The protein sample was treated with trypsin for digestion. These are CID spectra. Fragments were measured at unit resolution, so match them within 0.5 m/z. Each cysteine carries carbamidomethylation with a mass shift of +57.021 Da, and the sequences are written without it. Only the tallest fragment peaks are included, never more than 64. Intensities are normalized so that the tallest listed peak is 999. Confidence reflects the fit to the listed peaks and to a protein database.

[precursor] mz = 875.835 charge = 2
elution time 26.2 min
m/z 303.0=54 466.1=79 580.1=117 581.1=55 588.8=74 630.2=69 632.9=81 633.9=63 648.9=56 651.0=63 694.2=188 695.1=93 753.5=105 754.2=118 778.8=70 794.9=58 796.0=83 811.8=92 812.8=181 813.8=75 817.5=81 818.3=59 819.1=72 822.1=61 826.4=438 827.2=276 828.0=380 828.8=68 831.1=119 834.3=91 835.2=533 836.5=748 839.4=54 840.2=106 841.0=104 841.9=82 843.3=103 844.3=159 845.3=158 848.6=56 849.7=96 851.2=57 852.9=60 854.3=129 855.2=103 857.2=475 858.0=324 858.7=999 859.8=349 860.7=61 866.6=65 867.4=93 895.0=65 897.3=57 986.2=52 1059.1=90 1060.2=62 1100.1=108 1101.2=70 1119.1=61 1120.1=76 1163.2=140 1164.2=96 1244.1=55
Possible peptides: {"DEM[+15.9949]DGSNEYNNYQR": "probable"}
PTMs: oxidation on M3
Elemental formula: C69H99N21O31S
Theoretical neutral mass: 1749.6537 Da
Cleavages seen: 7 of 13
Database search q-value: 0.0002
Observed mass: 1749.655 Da
Explained peaks:
m/z 303.0=54 [y2+] 466.1=79 [y3+] 580.1=117 [y4+] 581.1=55 [y4+ M+1] 588.8=74 [unassigned] 630.2=69 [unassigned] 632.9=81 [b6-H2O+] 633.9=63 [unassigned] 648.9=56 [unassigned] 651.0=63 [b6+] 694.2=188 [y5+] 695.1=93 [y5+ M+1] 753.5=105 [unassigned] 754.2=118 [unassigned] 778.8=70 [unassigned] 794.9=58 [unassigned] 796.0=83 [unassigned] 811.8=92 [unassigned] 812.8=181 [unassigned] 813.8=75 [unassigned] 817.5=81 [unassigned] 818.3=59 [unassigned] 819.1=72 [unassigned] 822.1=61 [unassigned] 826.4=438 [unassigned] 827.2=276 [unassigned] 828.0=380 [unassigned] 828.8=68 [unassigned] 831.1=119 [unassigned] 834.3=91 [unassigned] 835.2=533 [unassigned] 836.5=748 [unassigned] 839.4=54 [unassigned] 840.2=106 [y6-NH3+] 841.0=104 [unassigned] 841.9=82 [unassigned] 843.3=103 [unassigned] 844.3=159 [unassigned] 845.3=158 [unassigned] 848.6=56 [unassigned] 849.7=96 [unassigned] 851.2=57 [unassigned] 852.9=60 [unassigned] 854.3=129 [unassigned] 855.2=103 [unassigned] 857.2=475 [y6+] 858.0=324 [y6+ M+1] 858.7=999 [unassigned] 859.8=349 [unassigned] 860.7=61 [unassigned] 866.6=65 [unassigned] 867.4=93 [unassigned] 895.0=65 [unassigned] 897.3=57 [unassigned] 986.2=52 [y7+] 1059.1=90 [unassigned] 1060.2=62 [unassigned] 1100.1=108 [y8+] 1101.2=70 [y8+ M+1] 1119.1=61 [unassigned] 1120.1=76 [unassigned] 1163.2=140 [unassigned] 1164.2=96 [unassigned] 1244.1=55 [unassigned]